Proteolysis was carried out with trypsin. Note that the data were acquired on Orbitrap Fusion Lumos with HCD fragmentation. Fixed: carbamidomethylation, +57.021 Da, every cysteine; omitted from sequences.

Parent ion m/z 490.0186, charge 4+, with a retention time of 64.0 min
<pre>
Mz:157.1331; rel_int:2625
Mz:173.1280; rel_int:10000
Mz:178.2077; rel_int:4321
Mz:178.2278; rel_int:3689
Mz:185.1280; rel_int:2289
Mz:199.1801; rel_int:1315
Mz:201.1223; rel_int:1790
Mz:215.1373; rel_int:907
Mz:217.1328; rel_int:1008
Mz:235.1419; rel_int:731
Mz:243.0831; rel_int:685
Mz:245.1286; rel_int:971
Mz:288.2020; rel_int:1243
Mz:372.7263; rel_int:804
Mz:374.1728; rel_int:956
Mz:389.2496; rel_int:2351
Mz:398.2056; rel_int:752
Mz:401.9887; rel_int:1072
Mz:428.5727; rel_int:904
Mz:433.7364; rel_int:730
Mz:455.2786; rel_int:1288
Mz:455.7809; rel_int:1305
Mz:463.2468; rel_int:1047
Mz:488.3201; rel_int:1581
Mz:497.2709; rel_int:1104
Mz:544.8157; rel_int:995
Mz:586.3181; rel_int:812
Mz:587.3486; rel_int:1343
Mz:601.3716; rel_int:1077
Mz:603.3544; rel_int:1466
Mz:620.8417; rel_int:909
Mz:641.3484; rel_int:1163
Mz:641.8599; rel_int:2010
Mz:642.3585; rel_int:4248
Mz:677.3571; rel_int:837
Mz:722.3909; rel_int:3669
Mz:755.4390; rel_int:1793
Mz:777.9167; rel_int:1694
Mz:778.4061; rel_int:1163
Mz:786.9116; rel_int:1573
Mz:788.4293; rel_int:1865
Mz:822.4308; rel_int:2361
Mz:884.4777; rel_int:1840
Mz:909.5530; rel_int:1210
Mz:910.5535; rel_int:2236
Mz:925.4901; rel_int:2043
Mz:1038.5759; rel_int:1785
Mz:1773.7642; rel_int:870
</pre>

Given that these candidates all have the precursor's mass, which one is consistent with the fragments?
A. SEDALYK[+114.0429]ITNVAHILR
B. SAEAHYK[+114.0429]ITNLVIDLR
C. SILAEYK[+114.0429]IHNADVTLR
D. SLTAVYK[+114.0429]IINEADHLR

Option C: SILAEYK[+114.0429]IHNADVTLR. Matched b and y ions per candidate: 1 for A, 2 for B, 14 for C and 3 for D.

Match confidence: 99%
Assigned peaks:
y(2) 288.2020
y(3) 389.2496
y(4) 488.3201
y(5) 603.3544
y(7) 788.4293
y(8) 925.4901
y(8)^2 463.2468
y(9) 1038.5759
y(11)^2 722.3909
y(12)^2 786.9116
y(13)^2 822.4308
y(14)^3 586.3181
b(2) 201.1223
b(6) 677.3571
y(12)-H2O^2 777.9167
y(12)-NH3^2 778.4061
a(2) 173.1280
int. LA-CO 157.1331
int. LA 185.1280